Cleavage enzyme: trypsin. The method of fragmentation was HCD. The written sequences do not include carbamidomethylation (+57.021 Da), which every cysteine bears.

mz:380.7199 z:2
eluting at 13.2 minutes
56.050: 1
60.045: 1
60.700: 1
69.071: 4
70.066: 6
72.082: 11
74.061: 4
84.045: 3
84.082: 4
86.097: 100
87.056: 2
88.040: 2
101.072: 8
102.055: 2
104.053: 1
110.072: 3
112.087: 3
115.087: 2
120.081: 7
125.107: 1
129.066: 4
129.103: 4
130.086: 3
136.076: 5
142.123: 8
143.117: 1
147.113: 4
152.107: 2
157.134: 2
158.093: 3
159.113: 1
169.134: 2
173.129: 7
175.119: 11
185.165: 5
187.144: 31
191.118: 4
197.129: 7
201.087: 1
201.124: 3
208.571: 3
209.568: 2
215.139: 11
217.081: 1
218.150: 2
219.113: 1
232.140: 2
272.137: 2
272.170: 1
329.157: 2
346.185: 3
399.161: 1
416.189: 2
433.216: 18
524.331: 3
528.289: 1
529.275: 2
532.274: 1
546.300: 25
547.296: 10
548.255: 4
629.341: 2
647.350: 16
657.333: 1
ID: ITLSGNR [98%]
Molecular formula: C31H57N11O11
Precursor mass error: +1.8 ppm
Explained intensity: 65%
Backbone bonds with an ion: 5 of 6
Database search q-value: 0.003
Observed mass: 759.425 Da
Residues whose order the peaks leave open: G5-N6
Labelled peaks:
60.045: imm(S)
74.061: imm(T)
86.097: imm(L/I)
87.056: imm(N)
112.087: imm(R-NH3)
158.093: y(1)-NH3
173.129: internal-LS-CO
175.119: y(1)
187.144: a(2)
197.129: b(2)-H2O
201.124: internal-LS
215.139: b(2)
272.137: y(2)-NH3
329.157: y(3)-NH3
346.185: y(3)
416.189: y(4)-NH3
433.216: y(4)
528.289: y(5)-H2O
529.275: y(5)-NH3
546.300: y(5)
629.341: y(6)-H2O
647.350: y(6)